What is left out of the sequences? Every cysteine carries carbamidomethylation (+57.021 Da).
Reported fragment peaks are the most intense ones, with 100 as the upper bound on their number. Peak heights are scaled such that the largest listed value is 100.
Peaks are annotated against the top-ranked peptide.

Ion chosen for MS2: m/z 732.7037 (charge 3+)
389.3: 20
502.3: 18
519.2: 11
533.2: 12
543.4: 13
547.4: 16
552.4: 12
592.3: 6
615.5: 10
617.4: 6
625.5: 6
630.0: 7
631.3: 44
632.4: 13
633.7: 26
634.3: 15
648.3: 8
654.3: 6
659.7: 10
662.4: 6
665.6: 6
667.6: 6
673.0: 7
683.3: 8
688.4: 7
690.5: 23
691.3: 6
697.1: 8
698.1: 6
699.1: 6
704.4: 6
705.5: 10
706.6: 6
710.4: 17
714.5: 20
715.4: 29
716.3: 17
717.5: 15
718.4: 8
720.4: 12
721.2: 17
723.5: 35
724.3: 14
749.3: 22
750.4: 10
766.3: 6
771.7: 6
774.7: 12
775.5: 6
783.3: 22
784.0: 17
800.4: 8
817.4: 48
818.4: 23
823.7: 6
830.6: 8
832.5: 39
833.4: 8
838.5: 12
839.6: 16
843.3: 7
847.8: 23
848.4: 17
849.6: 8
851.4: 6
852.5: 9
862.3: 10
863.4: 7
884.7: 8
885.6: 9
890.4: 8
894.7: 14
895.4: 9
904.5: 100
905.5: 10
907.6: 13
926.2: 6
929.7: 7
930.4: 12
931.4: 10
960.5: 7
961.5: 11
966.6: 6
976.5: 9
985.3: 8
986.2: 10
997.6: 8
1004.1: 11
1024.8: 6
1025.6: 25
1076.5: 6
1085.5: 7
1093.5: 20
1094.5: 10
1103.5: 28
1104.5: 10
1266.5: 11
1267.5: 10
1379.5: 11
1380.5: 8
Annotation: 389.3: y3, 502.3: y4, 543.4: b10-H2O^2+, 547.4: y8^2+, 552.4: b10^2+, 631.3: y5, 632.4: y5 isotope, 690.5: b12^2+, 704.4: y11^2+, 783.3: b13^2+, 800.4: y6-NH3, 817.4: y6, 818.4: y6 isotope, 885.6: y14^2+, 895.4: b15-H2O^2+, 904.5: b15^2+, 930.4: y7, 961.5: b16^2+, 1025.6: b17^2+, 1076.5: y8-NH3, 1085.5: b10-H2O, 1093.5: y8, 1094.5: y8 isotope, 1103.5: b10, 1104.5: b10 isotope
Match: LLSLCSDNTVYLWEINQK - 0.99
Modifications: only the fixed ones | Chemical formula: C98H154N24O31S | Share of listed intensity explained: 38% | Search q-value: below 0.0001 | Measured neutral mass: 2195.089 Da | Residues the ladder does not order: L1-L4, C5-D7, N8-V10

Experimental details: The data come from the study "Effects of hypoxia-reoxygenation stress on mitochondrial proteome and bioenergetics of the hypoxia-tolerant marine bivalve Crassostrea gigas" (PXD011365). The sample analysed here came from Magallana gigas. Experimental condition: material: gill mitochondria; extract: phosphoprotein-enriched mitochondrial proteins. The protease here was trypsin. Low-resolution MS/MS; allow 0.5 m/z on fragment masses.